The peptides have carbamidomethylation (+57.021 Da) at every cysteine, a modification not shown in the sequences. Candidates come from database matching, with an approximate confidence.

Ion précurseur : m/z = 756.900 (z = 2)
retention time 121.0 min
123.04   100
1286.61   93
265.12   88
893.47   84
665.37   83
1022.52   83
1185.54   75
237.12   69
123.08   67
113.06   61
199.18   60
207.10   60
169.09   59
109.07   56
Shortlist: {"LLTYELDFETLR": 0.90}
Modifications: none | Calculated mass: 1511.7872 Da | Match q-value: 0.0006 | Protein match: Uncharacterized protein (CHLRE_12g495250v5, A0A2K3D212)
Labelled peaks: 199.18 [a2], 665.37 [y5], 893.47 [y7], 1022.52 [y8], 1286.61 [y10]

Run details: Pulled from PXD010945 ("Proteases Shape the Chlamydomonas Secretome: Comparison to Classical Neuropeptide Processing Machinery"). Source organism: Chlamydomonas reinhardtii. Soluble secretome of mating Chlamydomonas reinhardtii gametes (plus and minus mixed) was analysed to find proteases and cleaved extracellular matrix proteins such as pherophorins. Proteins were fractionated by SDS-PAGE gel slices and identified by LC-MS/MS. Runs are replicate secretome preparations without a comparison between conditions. Experimental condition: material: soluble secretome of mating gametes; extract: SDS-PAGE gel slice, tryptic digest. Protein cleavage by trypsin. The instrument in this experiment was Orbitrap Fusion.